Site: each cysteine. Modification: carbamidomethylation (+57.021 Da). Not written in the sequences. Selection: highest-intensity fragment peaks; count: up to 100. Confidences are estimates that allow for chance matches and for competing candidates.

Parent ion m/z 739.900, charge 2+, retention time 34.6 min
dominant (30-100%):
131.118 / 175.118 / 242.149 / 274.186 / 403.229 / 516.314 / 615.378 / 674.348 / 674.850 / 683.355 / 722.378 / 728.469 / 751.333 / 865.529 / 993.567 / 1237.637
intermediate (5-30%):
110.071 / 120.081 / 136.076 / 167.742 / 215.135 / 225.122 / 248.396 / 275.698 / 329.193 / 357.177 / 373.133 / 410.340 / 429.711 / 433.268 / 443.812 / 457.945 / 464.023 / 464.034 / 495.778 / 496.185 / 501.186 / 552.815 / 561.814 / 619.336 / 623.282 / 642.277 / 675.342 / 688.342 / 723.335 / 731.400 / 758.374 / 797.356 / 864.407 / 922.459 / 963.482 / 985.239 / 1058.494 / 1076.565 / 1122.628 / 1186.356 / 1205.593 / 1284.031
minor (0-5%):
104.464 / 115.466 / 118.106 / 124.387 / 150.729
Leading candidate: IQDEQHLVIEVR - firm, 99%
Elemental formula: C64H107N19O21; Theoretical neutral mass: 1477.7889 Da; Share of listed intensity explained: 73%; Observed mass: 1477.785 Da; Order taken from the database: none
What each peak is: 110.07 Imm-H; 175.12 y1+; 225.12 b2-NH3+; 242.15 b2+; 274.19 y2+; 357.18 b3+; 373.13 int. QDE; 403.23 y3+; 433.27 y7++; 516.31 y4+; 552.82 y9-H2O++; 561.81 y9++; 615.38 y5+; 619.34 y10++; 674.35 y11-H2O++; 674.85 y11-NH3++; 683.36 y11++; 723.34 a6+; 728.47 y6+; 731.40 precursor-NH3++; 751.33 b6+; 864.41 b7+; 865.53 y7+; 963.48 b8+; 993.57 y8+; 1076.57 b9+; 1122.63 y9+; 1205.59 b10+; 1237.64 y10+

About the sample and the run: Recorded for this sample: run type: standard. Fragmentation was done with HCD. Material: synthetic peptides.